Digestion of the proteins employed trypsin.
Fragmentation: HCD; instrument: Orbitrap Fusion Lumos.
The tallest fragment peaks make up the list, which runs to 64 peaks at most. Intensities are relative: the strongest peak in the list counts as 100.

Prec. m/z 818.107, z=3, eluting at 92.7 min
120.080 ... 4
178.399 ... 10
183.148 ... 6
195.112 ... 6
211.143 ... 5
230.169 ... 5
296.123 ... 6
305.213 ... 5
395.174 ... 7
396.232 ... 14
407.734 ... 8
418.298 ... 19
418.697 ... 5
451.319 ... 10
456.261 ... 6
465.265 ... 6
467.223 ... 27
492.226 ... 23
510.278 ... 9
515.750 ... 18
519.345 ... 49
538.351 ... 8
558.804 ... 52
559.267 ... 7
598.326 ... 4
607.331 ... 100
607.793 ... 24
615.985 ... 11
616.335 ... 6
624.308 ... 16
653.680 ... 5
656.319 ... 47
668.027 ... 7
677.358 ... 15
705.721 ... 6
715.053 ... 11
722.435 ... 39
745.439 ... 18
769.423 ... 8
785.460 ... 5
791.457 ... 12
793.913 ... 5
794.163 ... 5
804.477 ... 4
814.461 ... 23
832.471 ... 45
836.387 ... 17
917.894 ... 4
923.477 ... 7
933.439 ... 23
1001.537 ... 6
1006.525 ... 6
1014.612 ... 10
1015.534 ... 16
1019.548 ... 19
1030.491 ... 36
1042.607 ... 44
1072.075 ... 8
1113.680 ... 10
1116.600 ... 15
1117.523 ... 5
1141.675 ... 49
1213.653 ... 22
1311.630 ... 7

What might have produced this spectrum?
(tmtpro)-LTPESPIVPPPMS(ph)PSSK(tmtpro) - 99%

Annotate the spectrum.
- y9-98^2+, 607.331
- y8-98^2+, 558.804
- b2, 519.345
- b8, 1141.675
- y9^2+, 656.319
- b5, 832.471
- b7, 1042.607
- y4, 722.435
- y8^2+, 607.793
- b5-18, 814.461
- y9-98, 1213.653
- b1, 418.298
- y7-98, 1019.548
- b4, 745.439
- y8-98, 1116.600
- y5-98^2+, 396.232
- y5-98, 791.457
- y1, 451.319
- a8, 1113.680
- a7, 1014.612
- y7-98^2+, 510.278
- y2, 538.351
- y7^2+, 559.267
- y9, 1311.630
- internal PP, 195.112
- internal PI-28, 183.148
- tag ion, 305.213
- internal PI, 211.143
- y7, 1117.523
- a5, 804.477